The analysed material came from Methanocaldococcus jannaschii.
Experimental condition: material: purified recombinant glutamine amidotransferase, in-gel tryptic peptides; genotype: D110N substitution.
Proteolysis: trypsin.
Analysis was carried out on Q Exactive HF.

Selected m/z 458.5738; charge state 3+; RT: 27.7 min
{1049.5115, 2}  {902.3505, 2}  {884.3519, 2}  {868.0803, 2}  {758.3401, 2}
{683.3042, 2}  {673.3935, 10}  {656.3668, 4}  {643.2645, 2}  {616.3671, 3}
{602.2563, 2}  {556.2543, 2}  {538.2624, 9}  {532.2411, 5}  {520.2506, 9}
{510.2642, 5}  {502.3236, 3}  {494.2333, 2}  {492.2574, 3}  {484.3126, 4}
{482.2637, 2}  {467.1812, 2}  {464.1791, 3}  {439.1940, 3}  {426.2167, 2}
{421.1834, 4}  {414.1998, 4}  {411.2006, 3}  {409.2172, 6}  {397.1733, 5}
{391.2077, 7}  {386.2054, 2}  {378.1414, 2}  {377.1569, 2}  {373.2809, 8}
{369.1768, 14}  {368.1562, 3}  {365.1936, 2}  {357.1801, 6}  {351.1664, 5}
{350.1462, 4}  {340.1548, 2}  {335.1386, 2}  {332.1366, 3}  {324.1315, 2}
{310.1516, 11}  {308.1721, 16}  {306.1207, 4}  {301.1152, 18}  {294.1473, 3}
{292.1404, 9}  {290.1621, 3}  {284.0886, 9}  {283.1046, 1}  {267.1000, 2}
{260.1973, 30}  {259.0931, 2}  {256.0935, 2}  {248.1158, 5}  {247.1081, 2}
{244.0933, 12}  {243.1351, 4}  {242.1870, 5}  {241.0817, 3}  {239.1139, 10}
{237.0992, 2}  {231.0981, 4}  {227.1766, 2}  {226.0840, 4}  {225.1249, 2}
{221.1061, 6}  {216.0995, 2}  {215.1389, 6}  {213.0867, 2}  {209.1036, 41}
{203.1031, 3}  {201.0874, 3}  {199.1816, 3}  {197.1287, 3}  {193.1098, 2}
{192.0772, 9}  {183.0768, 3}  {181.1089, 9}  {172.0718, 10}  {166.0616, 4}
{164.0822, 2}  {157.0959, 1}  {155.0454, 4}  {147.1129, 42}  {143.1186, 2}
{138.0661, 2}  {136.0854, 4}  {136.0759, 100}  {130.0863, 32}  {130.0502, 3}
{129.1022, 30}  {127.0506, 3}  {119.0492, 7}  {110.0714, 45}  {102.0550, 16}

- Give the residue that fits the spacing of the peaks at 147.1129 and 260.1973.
  Observed 113.0844, residue mass 113.0841, matched to leucine or isoleucine (L/I).

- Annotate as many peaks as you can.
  {"E immonium": 102.0550, "H immonium": 110.0714, "y(1)-18": 129.1022, "y(1)-17": 130.0863, "Y immonium": 136.0759, "a(2)": 143.1186, "y(1)": 147.1129, "internal GN": 172.0718, "internal AH-28": 181.1089, "internal IL-28": 199.1816, "internal TE-28": 203.1031, "internal AH": 209.1036, "internal TE-18": 213.0867, "internal EI-28": 215.1389, "internal NE-28": 216.0995, "internal EI-18": 225.1249, "internal NE-18": 226.0840, "internal IL": 227.1766, "internal TE": 231.0981, "internal HT": 239.1139, "y(2)-18": 242.1870, "internal EI": 243.1351, "internal NE": 244.0933, "y(2)": 260.1973, "internal GNE-18": 283.1046, "b(3)-18": 290.1621, "internal AHT-18": 292.1404, "internal GNE": 301.1152, "b(3)": 308.1721, "internal AHT": 310.1516, "internal HTE-18": 350.1462, "b(6)^2+": 351.1664, "internal NEI": 357.1801, "internal HTE": 368.1562, "y(3)": 373.2809, "b(4)-18": 391.2077, "b(4)": 409.2172, "internal GNEI": 414.1998, "internal AHTE": 439.1940, "internal EYGN": 464.1791, "y(4)-18": 484.3126, "y(4)": 502.3236, "a(5)": 510.2642, "b(5)-18": 520.2506, "b(5)": 538.2624, "y(5)": 616.3671, "y(6)-17": 656.3668, "y(6)": 673.3935, "b(7)": 758.3401, "y(9)-17": 1049.5115}

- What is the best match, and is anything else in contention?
  VAHTEYGNEILK
ID confidence: 0.99
Other possibilities: none in contention

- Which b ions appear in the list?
  b3, b4, b5, b6 and b7.

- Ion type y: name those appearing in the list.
  y1, y2, y3, y4, y5 and y6.

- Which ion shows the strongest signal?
  It is Y immonium at m/z 136.0759: the immonium ion of tyrosine.

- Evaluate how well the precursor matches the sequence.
  The theoretical m/z is 458.5735, which gives an error of +0.6 ppm.